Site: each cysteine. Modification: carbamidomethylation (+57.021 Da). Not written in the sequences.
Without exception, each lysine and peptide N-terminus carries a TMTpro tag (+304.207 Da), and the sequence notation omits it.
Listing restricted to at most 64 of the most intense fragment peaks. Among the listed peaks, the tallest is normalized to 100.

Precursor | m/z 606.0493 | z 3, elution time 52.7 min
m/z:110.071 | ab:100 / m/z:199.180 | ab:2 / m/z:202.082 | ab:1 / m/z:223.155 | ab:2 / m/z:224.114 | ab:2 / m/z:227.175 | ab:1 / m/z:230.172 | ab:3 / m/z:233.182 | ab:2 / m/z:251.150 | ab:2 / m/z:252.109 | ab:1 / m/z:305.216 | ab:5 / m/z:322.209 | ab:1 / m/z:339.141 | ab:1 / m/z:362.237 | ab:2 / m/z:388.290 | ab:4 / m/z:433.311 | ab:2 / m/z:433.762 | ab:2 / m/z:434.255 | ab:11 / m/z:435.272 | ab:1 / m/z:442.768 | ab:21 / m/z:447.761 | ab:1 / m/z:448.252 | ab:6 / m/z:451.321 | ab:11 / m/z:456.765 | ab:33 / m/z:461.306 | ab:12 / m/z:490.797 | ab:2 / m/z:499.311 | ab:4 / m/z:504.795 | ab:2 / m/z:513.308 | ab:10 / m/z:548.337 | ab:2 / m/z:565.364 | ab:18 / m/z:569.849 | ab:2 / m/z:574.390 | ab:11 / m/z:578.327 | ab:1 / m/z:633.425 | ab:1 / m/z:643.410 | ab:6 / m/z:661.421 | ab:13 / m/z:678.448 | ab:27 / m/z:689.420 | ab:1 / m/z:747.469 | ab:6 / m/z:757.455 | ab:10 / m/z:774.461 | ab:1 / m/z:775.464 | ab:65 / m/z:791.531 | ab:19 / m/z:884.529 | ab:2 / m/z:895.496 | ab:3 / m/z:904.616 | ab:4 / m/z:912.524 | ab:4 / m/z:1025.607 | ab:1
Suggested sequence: GVISNHLILNK
Match probability: 99%
Competing matches: none found
Chemical formula: C70[13C]14H144N18[15N]4O21 | Calculated monoisotopic mass: 1815.1227 Da | Mass error: +1.8 ppm | Intensity explained: 88% | Backbone bonds with an ion: 10 of 10 | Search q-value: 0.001 | Taxon: Homo sapiens | Neutral mass: 1815.126 Da
Assigned peaks: 110.071 -> imm H, 199.180 -> int. LI-CO, 202.082 -> int. SN, 223.155 -> int. HL-CO, 224.114 -> int. NH-CO, 227.175 -> int. LI, 251.150 -> int. HL, 252.109 -> int. NH, 305.216 -> cleaved tag, 339.141 -> int. SNH, 362.237 -> b1+, 433.311 -> a2+, 447.761 -> b6-H2O++, 448.252 -> b6-NH3++, 451.321 -> y1+, 456.765 -> b6++, 461.306 -> b2+, 504.795 -> b7-NH3++, 513.308 -> b7++, 548.337 -> y2-NH3+, 565.364 -> y2+, 569.849 -> b8++, 574.390 -> b3+, 633.425 -> a4+, 643.410 -> b4-H2O+, 661.421 -> b4+, 678.448 -> y3+, 747.469 -> a5+, 757.455 -> b5-H2O+, 775.464 -> b5+, 791.531 -> y4+, 884.529 -> a6+, 895.496 -> b6-NH3+, 904.616 -> y5+, 912.524 -> b6+, 1025.607 -> b7+

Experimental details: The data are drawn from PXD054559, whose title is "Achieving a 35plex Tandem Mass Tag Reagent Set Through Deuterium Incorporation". The sample comes from Homo sapiens. Sample conditions: material: cells. Proteolytic enzyme: trypsin. Fragmentation type: HCD.